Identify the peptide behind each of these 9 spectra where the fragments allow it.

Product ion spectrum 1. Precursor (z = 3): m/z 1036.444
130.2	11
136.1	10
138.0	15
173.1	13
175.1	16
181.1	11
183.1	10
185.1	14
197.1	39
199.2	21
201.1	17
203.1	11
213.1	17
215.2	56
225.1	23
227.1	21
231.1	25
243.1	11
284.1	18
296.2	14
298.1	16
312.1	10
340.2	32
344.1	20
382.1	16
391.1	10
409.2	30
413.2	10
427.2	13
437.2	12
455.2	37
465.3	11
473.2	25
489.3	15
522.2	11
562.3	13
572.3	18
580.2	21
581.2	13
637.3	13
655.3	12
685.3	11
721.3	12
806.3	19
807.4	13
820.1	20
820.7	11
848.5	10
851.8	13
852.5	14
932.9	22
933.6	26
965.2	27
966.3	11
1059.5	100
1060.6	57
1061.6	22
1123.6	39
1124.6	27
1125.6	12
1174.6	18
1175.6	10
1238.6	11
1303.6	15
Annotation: no assignments
Proposed peptide: unidentified

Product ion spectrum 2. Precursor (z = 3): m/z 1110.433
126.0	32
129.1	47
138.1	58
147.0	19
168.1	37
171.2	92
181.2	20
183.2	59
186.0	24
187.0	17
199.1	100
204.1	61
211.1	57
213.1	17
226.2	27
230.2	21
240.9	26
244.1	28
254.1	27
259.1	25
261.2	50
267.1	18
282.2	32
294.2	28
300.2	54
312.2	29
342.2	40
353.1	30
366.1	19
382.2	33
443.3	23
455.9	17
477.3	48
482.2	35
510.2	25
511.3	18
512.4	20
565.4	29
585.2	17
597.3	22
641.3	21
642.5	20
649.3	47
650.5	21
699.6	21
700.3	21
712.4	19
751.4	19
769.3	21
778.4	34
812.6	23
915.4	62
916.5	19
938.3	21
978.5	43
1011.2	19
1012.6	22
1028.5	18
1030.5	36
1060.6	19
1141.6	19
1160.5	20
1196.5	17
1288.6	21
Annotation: no assignments
Proposed peptide: unidentified

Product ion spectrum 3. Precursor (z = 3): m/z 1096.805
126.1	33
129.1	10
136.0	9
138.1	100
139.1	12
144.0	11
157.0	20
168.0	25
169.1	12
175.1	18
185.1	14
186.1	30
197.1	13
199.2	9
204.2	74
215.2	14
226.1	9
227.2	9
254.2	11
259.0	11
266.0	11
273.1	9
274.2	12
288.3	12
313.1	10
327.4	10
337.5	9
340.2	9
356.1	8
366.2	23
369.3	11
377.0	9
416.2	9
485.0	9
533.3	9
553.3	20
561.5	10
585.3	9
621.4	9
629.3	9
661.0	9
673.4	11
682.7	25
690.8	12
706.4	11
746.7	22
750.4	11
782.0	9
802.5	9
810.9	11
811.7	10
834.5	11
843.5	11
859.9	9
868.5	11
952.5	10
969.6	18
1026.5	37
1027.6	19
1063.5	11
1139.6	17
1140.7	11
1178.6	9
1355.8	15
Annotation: no assignments
Proposed peptide: unknown

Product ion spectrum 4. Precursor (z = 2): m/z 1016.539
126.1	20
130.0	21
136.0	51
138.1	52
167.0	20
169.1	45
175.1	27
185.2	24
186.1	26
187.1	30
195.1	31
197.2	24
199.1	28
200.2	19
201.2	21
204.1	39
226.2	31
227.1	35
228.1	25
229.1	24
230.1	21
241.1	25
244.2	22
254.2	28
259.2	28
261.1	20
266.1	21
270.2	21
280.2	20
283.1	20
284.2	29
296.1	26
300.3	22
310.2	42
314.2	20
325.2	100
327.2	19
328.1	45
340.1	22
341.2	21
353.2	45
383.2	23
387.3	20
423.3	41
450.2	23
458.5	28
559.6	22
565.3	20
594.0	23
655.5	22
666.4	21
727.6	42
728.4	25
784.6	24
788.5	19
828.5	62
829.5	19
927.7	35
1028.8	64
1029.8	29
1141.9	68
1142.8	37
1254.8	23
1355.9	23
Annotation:
1141.9: y11
1028.8: y10
828.5: y8
353.2: b4-H3PO4
727.6: y7
423.3: a4
1142.8: y11 isotope
927.7: y9
227.1: a2
1029.8: y10 isotope
254.2: b3-H3PO4
175.1: y1
1254.8: y12
450.2: b5-H3PO4
1355.9: y13
559.6: y5
270.2: y2-H2O
387.3: y3
829.5: y8 isotope
Proposed peptide: SS(ph)PVPETILTVTPAATVLR
Est. probability: 75%
Other candidates: S(ph)SPVPETILTVTPAATVLR, probability 20%
These differ only in where the modification sits.

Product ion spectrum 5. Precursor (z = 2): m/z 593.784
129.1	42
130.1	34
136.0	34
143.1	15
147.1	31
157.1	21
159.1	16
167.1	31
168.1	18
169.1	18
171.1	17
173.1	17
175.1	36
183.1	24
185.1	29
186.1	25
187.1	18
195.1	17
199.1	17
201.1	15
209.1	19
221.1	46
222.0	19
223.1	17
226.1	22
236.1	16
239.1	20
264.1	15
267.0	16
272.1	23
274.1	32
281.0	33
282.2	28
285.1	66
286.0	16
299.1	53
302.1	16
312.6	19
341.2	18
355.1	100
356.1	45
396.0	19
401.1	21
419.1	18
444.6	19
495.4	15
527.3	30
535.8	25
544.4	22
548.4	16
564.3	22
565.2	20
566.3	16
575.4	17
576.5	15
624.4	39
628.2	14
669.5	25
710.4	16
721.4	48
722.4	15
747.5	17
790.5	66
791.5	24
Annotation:
790.5: y8-H3PO4
299.1: b3
624.4: y6
175.1: y1
527.3: y5
186.1: b2
791.5: y8-H3PO4 isotope
272.1: y2
264.1: y5^2+
Proposed peptide: QGLPS(ph)PPGTPR
Est. probability: 99%
Matched intensity: 19%; Cleavages seen: 6 of 10

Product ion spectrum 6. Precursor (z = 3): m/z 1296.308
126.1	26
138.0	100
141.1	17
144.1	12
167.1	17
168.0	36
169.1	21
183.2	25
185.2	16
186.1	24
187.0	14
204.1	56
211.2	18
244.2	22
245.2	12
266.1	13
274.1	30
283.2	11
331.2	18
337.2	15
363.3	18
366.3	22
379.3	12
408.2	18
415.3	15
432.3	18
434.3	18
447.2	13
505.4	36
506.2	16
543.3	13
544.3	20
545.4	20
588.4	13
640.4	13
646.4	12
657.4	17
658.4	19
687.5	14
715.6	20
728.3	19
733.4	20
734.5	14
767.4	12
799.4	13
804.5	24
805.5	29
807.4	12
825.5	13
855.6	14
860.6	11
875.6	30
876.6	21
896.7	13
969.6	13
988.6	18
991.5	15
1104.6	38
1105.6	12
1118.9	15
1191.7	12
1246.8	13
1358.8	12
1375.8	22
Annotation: no assignments
Proposed peptide: not identified

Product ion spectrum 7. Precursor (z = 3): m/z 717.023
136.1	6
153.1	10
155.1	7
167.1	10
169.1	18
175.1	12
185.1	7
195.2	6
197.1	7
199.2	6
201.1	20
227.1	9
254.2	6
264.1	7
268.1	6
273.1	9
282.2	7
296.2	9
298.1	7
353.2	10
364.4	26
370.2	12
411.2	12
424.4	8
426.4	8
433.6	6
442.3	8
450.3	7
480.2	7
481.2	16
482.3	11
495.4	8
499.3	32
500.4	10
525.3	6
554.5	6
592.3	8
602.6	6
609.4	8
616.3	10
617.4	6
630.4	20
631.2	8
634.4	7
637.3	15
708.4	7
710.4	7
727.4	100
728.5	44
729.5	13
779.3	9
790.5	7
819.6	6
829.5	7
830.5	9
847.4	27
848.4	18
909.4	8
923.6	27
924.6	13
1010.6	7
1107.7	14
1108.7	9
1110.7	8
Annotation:
727.4: y7
728.5: y7 isotope
499.3: y5
923.6: y9
847.4: b10-H3PO4
364.4: y7^2+
630.4: y6
848.4: b10-H3PO4 isotope
1107.7: y11
924.6: y9 isotope
175.1: y1
500.4: y5 isotope
779.3: y16^2+
1108.7: y11 isotope
424.4: b10-H3PO4^2+ or y4-H2O
495.4: b6-H3PO4
592.3: b7-H3PO4
631.2: y6 isotope
442.3: y4
426.4: b5
1010.6: y10
710.4: y7-NH3
790.5: b9-H3PO4
554.5: y11^2+
Proposed peptide: ASGPLS(ph)PPTGPPSPVPMGPAVR
Est. probability: 90%
Other candidates: AS(ph)GPLSPPTGPPSPVPMGPAVR, probability 5%
These differ only in where the modification sits.
Matched intensity: 55%; Cleavages seen: 10 of 21

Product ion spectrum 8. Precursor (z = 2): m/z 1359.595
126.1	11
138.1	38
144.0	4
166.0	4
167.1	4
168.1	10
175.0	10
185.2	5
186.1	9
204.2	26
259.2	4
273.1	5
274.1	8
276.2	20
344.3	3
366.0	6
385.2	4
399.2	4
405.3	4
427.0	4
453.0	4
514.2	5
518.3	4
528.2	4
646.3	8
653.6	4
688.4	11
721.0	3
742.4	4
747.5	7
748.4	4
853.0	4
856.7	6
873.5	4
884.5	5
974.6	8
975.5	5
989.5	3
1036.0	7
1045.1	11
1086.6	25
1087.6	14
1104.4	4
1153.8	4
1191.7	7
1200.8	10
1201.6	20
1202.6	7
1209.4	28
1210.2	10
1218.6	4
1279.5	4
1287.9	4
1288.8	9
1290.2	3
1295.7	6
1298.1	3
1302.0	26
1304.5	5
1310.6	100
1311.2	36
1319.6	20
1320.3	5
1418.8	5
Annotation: no assignments
Proposed peptide: unassigned

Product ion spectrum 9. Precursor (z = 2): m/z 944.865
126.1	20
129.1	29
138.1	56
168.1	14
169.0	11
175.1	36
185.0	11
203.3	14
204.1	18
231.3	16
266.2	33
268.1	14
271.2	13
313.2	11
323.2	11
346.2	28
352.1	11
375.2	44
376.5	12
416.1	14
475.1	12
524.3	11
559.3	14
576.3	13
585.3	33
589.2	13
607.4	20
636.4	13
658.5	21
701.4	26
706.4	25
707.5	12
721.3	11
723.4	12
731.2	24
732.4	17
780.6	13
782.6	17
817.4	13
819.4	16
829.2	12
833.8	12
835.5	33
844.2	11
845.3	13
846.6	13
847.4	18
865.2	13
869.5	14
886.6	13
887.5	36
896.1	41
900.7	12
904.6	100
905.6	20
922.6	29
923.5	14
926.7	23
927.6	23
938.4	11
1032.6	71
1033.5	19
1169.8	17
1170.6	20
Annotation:
904.6: y8-H3PO4
1032.6: y9-H3PO4
375.2: y3
896.1: prec-H3PO4^2+
175.1: y1
887.5: b7
835.5: y7
585.3: y10-H3PO4^2+
346.2: b3
706.4: y6
905.6: y8-H3PO4 isotope
1033.5: y9-H3PO4 isotope
869.5: b7-H2O
817.4: y7-H2O
475.1: b4
707.5: y6 isotope
Proposed peptide: DDDEFHKS(ph)ESEDSIR
Est. probability: 95%
Matched intensity: 40%; Cleavages seen: 7 of 14

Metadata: This one is from Mus musculus. Instrument used: Orbitrap Fusion Lumos. Low-resolution MS/MS; allow 0.5 m/z on fragment masses.